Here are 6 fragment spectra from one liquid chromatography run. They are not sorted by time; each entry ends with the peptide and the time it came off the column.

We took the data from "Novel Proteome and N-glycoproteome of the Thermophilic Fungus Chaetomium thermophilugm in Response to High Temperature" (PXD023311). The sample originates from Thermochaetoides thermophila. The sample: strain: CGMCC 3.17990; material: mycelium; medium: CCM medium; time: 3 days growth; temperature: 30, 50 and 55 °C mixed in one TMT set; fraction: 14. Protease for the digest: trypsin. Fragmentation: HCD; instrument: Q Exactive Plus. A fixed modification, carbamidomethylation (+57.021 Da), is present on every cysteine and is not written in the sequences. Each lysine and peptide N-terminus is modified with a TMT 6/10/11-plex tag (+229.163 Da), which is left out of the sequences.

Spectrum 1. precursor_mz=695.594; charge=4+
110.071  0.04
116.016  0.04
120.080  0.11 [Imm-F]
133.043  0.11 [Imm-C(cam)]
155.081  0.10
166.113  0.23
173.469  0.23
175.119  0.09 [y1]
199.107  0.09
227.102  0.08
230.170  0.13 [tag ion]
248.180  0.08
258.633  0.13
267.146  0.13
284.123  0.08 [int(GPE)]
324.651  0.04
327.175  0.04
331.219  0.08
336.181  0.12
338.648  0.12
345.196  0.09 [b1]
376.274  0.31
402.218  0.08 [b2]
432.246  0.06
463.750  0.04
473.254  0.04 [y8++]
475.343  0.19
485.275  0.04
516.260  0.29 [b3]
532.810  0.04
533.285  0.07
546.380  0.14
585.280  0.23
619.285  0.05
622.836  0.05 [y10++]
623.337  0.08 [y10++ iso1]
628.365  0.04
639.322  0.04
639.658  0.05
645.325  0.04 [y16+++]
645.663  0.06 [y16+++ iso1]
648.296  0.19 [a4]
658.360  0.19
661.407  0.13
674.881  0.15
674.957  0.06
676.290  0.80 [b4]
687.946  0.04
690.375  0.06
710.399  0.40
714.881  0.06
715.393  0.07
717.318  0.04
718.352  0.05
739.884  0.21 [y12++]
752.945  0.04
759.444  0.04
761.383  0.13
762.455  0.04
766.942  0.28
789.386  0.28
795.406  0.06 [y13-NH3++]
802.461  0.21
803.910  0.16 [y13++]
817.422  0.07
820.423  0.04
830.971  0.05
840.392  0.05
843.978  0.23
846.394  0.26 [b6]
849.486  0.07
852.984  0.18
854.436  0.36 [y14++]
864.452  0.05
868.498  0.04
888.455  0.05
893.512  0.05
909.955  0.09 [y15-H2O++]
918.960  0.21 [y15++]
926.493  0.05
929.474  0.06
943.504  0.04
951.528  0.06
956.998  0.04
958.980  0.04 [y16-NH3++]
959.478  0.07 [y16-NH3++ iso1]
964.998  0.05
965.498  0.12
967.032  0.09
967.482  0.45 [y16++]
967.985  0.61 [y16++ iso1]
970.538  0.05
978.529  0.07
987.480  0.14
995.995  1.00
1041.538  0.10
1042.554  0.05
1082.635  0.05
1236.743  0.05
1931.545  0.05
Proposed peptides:
- N(deam)GNCIGPETQSFWLRPNAQGFR, 0.99
tR = 26.6 min

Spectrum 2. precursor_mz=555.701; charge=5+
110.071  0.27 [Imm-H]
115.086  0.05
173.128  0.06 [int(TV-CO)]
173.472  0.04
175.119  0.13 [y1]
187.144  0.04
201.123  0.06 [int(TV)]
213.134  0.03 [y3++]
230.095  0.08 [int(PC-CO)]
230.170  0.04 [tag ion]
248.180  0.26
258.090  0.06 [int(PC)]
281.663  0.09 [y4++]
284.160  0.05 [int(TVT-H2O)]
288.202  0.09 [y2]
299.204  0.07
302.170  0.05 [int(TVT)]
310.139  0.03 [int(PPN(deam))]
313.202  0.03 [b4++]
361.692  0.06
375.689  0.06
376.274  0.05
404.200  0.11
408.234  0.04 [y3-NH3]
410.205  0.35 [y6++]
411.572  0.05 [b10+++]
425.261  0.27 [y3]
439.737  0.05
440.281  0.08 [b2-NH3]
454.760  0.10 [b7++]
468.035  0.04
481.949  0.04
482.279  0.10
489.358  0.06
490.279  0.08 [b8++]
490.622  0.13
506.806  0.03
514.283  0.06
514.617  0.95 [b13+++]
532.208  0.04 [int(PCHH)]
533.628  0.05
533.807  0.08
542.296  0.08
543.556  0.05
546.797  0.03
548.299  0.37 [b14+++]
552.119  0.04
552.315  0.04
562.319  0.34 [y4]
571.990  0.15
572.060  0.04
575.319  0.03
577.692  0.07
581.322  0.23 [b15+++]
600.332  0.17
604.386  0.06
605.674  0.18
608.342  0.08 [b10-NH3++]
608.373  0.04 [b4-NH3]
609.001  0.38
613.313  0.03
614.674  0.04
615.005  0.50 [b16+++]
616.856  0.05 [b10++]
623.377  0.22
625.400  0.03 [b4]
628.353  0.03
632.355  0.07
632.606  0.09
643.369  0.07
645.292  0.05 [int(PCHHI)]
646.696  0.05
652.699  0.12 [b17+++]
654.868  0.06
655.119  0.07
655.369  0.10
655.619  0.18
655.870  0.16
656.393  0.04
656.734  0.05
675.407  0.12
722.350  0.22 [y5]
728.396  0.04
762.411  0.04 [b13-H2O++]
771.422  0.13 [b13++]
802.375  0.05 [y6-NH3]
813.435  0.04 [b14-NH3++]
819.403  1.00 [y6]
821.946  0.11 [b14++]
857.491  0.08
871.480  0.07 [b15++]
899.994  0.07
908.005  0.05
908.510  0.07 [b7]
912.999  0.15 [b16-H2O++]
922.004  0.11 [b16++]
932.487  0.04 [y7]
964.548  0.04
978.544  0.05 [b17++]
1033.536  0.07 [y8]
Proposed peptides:
- RAPAPGEAPRPPN(deam)TVTIPCHHIR, 0.95
tR = 11.0 min

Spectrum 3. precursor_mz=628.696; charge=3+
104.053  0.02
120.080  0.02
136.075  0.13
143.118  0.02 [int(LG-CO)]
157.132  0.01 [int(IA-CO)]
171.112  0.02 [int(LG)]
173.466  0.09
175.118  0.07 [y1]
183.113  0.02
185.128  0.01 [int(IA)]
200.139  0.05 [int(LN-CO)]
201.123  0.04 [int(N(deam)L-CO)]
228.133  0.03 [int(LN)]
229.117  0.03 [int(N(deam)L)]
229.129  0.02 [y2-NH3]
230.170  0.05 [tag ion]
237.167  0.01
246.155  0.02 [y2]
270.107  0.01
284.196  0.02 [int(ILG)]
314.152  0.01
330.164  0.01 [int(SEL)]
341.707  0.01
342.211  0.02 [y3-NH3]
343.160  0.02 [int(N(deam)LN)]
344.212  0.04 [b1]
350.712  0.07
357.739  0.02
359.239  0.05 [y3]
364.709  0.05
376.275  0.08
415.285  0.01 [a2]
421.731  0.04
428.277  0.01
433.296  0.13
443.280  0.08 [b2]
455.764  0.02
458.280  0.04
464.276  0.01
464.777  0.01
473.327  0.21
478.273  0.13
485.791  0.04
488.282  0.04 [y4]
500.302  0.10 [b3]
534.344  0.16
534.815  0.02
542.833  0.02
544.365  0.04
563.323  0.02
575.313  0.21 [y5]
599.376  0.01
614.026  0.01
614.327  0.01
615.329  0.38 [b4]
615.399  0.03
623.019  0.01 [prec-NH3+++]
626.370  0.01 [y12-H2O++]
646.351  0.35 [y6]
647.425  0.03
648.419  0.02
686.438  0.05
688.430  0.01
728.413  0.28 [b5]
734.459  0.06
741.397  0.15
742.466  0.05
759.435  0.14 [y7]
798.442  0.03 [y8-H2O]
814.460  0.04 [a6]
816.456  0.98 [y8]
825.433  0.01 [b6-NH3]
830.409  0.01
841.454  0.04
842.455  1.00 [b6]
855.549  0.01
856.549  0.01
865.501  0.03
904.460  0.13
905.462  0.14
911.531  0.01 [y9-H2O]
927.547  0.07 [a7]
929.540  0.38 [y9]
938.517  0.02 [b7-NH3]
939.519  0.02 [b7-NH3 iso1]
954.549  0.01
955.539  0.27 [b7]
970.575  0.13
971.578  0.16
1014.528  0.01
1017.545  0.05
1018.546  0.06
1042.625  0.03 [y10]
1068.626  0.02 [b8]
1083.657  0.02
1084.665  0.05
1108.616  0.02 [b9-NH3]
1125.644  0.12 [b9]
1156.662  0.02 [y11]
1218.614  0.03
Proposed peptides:
- NVGN(deam)LNILGIASELAR, 0.99
tR = 35.3 min

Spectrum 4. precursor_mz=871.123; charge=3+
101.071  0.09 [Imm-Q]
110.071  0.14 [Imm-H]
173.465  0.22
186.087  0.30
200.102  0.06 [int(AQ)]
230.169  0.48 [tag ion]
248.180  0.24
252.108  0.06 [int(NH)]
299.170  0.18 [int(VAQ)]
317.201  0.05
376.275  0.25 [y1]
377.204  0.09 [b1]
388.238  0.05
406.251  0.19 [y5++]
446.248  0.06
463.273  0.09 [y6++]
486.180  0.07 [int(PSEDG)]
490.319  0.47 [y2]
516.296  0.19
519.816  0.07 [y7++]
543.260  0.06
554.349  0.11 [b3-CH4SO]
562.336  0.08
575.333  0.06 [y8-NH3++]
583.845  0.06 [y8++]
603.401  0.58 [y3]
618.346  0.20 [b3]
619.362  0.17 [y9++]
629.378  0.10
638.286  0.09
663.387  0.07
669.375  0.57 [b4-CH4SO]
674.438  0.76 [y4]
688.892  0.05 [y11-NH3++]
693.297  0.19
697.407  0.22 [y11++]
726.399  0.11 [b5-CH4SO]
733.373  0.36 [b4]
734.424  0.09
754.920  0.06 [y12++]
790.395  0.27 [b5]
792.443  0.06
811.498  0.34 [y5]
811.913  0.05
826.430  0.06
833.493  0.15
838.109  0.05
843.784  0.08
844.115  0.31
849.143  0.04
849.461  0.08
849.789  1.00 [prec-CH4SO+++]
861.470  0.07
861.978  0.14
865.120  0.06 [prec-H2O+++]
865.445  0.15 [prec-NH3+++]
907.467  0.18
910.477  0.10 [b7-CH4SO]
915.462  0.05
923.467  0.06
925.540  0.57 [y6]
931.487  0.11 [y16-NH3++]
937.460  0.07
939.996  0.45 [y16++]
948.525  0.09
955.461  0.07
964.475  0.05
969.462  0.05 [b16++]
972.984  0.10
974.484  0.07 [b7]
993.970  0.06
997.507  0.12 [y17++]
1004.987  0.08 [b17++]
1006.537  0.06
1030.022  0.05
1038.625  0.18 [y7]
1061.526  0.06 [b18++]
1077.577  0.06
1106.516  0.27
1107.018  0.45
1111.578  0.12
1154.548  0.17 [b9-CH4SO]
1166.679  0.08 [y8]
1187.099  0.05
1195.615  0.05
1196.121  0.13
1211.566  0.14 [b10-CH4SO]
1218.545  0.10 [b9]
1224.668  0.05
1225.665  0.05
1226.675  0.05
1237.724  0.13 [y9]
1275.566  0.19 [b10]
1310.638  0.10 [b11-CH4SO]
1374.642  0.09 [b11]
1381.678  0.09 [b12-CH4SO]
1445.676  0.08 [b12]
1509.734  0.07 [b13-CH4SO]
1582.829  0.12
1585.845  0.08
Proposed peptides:
- M(ox)LQN(deam)GPSEDGVAQINHAINK, 0.99
tR = 20.1 min

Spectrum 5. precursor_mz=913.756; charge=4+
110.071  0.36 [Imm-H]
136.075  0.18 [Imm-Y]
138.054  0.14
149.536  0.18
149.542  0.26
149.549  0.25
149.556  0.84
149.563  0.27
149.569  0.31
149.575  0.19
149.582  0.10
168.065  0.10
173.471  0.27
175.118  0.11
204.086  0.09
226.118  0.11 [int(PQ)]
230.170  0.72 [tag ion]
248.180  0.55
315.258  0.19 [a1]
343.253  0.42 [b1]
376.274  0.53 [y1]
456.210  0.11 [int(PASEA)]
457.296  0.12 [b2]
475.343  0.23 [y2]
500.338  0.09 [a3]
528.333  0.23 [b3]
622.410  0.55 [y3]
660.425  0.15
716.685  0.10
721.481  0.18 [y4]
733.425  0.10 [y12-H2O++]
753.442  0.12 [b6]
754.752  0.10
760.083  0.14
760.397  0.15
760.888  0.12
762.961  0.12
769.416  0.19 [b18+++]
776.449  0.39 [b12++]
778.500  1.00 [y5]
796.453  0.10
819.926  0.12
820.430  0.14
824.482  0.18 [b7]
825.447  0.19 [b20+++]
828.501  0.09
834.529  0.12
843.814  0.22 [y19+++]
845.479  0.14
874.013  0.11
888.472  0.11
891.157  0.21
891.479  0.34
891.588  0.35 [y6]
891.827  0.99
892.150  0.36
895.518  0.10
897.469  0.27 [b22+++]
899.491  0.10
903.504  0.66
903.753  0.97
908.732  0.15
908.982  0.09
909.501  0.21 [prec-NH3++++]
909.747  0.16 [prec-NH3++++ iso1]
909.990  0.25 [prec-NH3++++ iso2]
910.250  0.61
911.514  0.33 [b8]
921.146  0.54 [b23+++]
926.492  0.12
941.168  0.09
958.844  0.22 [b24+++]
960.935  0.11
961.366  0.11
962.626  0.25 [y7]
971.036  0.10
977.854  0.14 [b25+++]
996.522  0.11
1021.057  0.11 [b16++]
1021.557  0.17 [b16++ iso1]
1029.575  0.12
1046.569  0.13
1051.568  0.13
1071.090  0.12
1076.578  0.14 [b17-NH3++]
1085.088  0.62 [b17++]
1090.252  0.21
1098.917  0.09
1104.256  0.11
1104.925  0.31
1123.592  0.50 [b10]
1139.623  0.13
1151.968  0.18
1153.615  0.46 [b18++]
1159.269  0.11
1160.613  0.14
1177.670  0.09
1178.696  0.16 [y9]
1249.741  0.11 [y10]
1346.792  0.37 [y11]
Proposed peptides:
- INAPAGASPN(deam)AKPQYTQHPASEAIGVFVK, 0.95
tR = 23.0 min

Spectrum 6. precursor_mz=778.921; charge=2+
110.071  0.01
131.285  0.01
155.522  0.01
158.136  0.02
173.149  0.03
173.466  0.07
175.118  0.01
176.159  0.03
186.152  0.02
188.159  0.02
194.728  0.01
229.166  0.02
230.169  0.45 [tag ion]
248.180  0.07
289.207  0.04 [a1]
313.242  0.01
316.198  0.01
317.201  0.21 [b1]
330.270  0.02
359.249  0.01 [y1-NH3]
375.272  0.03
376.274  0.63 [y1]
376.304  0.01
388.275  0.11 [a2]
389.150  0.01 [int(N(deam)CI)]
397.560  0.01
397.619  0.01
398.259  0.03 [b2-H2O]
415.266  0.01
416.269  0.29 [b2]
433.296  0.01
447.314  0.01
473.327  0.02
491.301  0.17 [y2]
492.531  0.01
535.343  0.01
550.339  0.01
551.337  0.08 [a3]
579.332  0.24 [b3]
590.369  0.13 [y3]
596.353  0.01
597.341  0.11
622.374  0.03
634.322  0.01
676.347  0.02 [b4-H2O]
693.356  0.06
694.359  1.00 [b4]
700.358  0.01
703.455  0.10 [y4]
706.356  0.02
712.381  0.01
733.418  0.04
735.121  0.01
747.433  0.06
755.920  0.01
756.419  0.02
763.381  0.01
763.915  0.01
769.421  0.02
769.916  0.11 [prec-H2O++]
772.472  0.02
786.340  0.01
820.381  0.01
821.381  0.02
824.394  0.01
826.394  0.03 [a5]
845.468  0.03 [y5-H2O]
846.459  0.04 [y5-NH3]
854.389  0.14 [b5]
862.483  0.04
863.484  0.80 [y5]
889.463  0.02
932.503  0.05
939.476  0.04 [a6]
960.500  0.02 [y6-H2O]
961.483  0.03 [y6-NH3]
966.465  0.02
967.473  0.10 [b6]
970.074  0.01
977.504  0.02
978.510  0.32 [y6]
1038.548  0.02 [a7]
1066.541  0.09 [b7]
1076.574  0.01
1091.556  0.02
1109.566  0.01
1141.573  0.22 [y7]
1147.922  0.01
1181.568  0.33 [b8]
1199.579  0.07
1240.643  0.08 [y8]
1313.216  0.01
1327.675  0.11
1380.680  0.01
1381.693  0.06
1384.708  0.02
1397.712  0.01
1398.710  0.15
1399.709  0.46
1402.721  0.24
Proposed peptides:
- SVYN(deam)CIVDK, 0.99
tR = 19.0 min